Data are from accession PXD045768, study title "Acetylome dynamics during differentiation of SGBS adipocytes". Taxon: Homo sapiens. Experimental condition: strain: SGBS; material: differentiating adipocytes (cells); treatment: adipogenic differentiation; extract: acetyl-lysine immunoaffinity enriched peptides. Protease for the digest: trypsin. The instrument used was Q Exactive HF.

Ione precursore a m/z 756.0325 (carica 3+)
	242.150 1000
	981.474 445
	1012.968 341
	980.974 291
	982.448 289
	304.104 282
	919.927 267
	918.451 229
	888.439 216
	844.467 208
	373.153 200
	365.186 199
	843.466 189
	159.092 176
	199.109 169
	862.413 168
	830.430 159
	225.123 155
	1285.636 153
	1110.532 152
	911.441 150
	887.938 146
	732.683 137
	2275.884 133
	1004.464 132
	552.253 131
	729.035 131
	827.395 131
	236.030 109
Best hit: AK(ac)WDAWNELKGTSKEDAM(ox)K
Conf.: 0.90
Molecular formula: C99H152N26O33S
Mass error: +0.9 ppm
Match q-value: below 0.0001
Protein match: Acyl-CoA-binding protein (DBI, P07108)
Order not fixed by the main ion series: A1-K2, A5-L9, G11-D16, A17-K19
Explained peaks: 159.092: Imm-W, 225.123: b2-NH3+, 242.150: b2+, 365.186: y3+, 862.413: y15++, 918.451: y9-CH4SO+, 919.927: y16++, 980.974: y17-CH4SO++, 981.474: y17-CH4SO++ 13C, 982.448: y9+, 1004.464: y17-NH3++, 1012.968: y17++, 1110.532: y10+